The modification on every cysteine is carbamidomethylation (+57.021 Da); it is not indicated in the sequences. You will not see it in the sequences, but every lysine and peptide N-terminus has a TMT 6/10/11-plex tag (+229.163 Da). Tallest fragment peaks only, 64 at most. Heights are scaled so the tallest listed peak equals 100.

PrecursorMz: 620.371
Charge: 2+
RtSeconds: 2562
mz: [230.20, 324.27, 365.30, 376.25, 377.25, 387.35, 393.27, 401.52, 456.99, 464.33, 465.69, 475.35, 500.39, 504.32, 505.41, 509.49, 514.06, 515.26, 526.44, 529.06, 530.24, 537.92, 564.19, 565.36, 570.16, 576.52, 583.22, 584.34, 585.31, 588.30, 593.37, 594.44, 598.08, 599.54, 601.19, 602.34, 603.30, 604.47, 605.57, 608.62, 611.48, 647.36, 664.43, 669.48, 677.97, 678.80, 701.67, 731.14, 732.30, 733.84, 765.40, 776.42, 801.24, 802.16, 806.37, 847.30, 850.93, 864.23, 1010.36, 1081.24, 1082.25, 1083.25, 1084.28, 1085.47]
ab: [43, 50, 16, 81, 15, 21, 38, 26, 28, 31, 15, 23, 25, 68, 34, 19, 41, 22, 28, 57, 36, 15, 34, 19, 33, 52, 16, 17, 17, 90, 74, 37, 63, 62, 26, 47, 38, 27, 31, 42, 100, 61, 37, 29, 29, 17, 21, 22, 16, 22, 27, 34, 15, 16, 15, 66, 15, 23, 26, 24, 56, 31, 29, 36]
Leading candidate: YAEATVK, 99%
Modifications: only the fixed ones
Molecular formula: C51[13C]8H96N10[15N]2O16
Share of listed intensity explained: 33%
Organism: Homo sapiens
Fragment ions: parent-18^2+ = 611.48; y1 = 376.25; b3 = 593.37; y6 = 847.30; y4 = 647.36; y3 = 576.52; y4^2+ = 324.27; b1 = 393.27; b4 = 664.43; b3 iso1 = 594.44; y5 = 776.42; b2 = 464.33; b5 = 765.40; y2 = 475.35; a1 = 365.30; y1 iso1 = 377.25

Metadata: Taxonomy: Homo sapiens. Experimental condition: run type: fraction series; material: hiPSC-derived pancreatic endocrine cells and adult pancreatic islets (mixed in TMT pool); extract: basic pH reversed-phase peptide fraction. The proteins were cleaved with trypsin. Recorded with CID fragmentation (instrument: Orbitrap Fusion). Fragment m/z values are accurate only to about 0.5.